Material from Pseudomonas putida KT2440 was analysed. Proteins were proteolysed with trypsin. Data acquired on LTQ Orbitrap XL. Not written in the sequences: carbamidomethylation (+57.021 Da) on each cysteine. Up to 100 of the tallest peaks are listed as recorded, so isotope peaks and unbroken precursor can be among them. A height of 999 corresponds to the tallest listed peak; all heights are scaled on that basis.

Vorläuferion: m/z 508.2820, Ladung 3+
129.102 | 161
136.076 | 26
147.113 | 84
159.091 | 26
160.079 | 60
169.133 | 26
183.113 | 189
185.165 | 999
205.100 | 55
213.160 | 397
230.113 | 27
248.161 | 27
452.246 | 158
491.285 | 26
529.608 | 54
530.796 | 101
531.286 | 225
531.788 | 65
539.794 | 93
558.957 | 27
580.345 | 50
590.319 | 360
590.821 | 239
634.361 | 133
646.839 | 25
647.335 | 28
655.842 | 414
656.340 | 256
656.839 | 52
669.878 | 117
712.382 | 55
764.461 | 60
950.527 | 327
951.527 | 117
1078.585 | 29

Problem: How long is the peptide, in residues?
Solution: The peptide is 14 residues long.

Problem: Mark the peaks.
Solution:
147.113,y1
248.161,y2
452.246,y4
580.345,y5
764.461,y7
950.527,y9
1078.585,y10
539.794,y10²⁺
590.319,y11²⁺
655.842,y12²⁺
712.382,y13²⁺
213.160,b2
129.102,y1-H2O
530.796,y10-H2O²⁺
531.286,y10-NH3²⁺
646.839,y12-H2O²⁺
647.335,y12-NH3²⁺
185.165,a2
230.113,int(TQ)
531.788,y10-NH3²⁺ 13C
590.821,y11²⁺ 13C
656.340,y12²⁺ 13C
656.839,y12²⁺ 13C2
951.527,y9 13C

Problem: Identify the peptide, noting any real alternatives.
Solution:
1. VLMTQGEALKGFTK [0.99]

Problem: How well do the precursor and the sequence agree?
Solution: The calculated m/z comes out at 508.2814, for an error of +1.1 ppm.

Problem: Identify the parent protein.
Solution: 3-methylmercaptopropionyl-CoA dehydrogenase (PP_0368, Q88QW6), residues 456 to 469.